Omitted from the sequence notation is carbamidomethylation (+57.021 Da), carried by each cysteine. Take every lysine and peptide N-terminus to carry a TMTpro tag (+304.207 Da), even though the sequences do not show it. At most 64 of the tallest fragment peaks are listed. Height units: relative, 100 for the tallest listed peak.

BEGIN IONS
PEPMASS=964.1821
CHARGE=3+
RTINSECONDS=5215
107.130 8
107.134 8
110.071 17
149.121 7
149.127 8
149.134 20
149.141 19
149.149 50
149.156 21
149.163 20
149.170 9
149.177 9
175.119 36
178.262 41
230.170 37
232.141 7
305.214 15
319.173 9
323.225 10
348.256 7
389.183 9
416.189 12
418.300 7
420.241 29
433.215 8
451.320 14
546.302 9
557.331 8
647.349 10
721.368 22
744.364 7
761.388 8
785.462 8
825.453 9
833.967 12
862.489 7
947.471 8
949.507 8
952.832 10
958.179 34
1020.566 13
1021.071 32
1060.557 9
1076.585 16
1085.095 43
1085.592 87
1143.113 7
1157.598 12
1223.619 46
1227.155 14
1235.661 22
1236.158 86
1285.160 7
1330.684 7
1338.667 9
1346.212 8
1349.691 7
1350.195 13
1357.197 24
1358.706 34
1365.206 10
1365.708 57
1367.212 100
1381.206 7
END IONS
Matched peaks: {"175.12": "y1", "232.14": "y2", "319.17": "y3", "433.22": "y4", "546.30": "y5", "647.35": "y6", "761.39": "y7", "947.47": "y8", "1060.56": "y9", "1223.62": "y10", "1020.57": "y14++", "1085.10": "y15++", "1235.66": "y18++", "420.24": "b1", "721.37": "b4", "833.97": "b9++", "416.19": "y4-NH3", "744.36": "y7-NH3", "1076.59": "y15-NH3++", "1227.16": "y18-NH3++", "825.45": "b9-NH3++", "1349.69": "b18-NH3++", "958.18": "p-NH3+++", "305.21": "tag ion", "1021.07": "y14++ 13C", "1085.59": "y15++ 13C", "1236.16": "y18++ 13C", "1350.20": "b18-NH3++ 13C"}
Hits: {"DVSDEKLRDYIWNTLNSGR with an M+1 precursor": 0.90}
Modified residues: only the fixed ones
Bonds covered: 13 of 18
From protein: Citrate synthase, mitochondrial (Cs, Q9CZU6)
Taxon: Mus musculus
Observed mass: 2889.524 Da (M+1 peak)
Order taken from the database: V2-D4, K6-D9

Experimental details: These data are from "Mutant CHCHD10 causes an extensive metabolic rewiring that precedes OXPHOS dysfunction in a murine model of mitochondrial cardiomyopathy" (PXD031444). The sample was sourced from Mus musculus. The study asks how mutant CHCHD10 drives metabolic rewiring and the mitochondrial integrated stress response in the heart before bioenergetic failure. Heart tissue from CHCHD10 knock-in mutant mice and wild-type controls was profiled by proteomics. Sample details: material: heart. Digestion: trypsin. Acquisition: HCD on Orbitrap Fusion Lumos.